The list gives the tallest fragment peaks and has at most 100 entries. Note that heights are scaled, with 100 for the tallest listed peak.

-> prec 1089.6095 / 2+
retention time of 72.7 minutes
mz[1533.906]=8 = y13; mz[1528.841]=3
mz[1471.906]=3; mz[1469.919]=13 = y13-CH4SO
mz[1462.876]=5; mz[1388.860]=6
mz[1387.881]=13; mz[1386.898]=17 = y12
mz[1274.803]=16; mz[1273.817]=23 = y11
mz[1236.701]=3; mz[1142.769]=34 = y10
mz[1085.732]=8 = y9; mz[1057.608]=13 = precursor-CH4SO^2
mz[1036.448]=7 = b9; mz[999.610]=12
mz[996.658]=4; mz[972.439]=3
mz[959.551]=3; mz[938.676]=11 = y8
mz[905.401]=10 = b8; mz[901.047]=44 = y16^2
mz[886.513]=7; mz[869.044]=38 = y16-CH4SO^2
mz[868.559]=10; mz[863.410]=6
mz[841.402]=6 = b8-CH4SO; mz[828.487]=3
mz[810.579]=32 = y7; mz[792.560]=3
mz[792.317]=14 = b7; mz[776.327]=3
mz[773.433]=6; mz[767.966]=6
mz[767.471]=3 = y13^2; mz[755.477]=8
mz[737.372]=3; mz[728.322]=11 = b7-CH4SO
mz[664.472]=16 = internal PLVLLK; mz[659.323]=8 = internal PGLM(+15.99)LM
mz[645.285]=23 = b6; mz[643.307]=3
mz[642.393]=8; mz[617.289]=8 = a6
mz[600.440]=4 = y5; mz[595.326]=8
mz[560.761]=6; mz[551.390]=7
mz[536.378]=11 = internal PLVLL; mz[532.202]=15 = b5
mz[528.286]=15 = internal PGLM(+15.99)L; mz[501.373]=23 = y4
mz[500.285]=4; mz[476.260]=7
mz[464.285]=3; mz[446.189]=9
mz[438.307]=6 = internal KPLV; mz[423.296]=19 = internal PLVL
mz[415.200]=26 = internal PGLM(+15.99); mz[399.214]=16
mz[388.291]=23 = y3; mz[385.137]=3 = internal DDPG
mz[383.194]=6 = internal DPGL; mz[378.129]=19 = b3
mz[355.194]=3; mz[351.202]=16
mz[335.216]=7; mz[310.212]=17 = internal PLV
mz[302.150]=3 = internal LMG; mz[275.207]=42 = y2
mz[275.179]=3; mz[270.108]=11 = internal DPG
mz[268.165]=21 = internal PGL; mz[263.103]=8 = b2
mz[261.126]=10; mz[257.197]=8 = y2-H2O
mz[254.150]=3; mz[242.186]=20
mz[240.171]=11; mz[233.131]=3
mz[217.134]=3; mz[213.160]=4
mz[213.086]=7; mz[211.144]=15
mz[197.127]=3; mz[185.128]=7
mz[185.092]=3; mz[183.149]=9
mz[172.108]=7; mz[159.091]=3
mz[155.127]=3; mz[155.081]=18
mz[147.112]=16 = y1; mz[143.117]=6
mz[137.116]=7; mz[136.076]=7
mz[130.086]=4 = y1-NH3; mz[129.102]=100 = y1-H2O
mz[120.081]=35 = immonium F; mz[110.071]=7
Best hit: FDDPGLM(+15.99)LMGFKPLVLLKK
Match confidence: secure
PTMs: oxidation on M7 | Elemental formula: C103H168N22O25S2 | Share of listed intensity explained: 67% | Bond coverage: 15 of 18 | Protein match: X-ray repair cross-complementing protein 6 (XRCC6, P12956) | Protein positions: 340-358 | Protein's organism: Homo sapiens

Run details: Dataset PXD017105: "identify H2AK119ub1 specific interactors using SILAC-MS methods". This sample is of Homo sapiens origin. The protease here was trypsin. Instrument: Q Exactive, HCD.